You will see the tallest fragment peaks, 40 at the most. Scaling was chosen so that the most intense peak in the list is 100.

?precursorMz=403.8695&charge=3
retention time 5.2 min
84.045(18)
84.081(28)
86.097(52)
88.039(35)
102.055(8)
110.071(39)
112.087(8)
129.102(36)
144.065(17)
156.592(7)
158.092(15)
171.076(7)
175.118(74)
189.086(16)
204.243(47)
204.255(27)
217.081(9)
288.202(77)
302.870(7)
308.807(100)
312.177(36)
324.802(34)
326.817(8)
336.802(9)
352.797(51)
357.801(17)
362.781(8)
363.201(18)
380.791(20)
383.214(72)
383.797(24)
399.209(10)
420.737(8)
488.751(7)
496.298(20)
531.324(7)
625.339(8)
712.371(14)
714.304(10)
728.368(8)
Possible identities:
- DTH[Oxidation]KSEIAHR, 90%
Modifications: oxidation on H3
Formula: C49H80N18O18
Theoretical neutral mass: 1208.5898 Da
Mass error: -2.6 ppm
Share of listed intensity explained: 48%
Bonds covered: 8 of 9
Source protein: Albumin (ALB, P02769)
Protein positions: 25-34
Peak assignments:
* 84.05 = immonium E-18
* 84.08 = immonium K-17
* 86.10 = immonium L/I
* 88.04 = a1
* 102.06 = immonium E
* 110.07 = immonium H
* 112.09 = immonium R-17
* 156.59 = y2^2
* 158.09 = y1-17
* 175.12 = y1
* 189.09 = a2
* 217.08 = b2
* 312.18 = y2
* 383.21 = y3
* 420.74 = y7^2
* 488.75 = y8-17^2
* 496.30 = y4
* 625.34 = y5
* 712.37 = y6
* 714.30 = b6

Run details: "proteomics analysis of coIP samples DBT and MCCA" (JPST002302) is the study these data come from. Sample source (organism): Mus musculus. Experimental condition: treatment: anti-DBT antibody pull-down. The proteins were cleaved with trypsin. Which instrument and fragmentation? Q Exactive and HCD.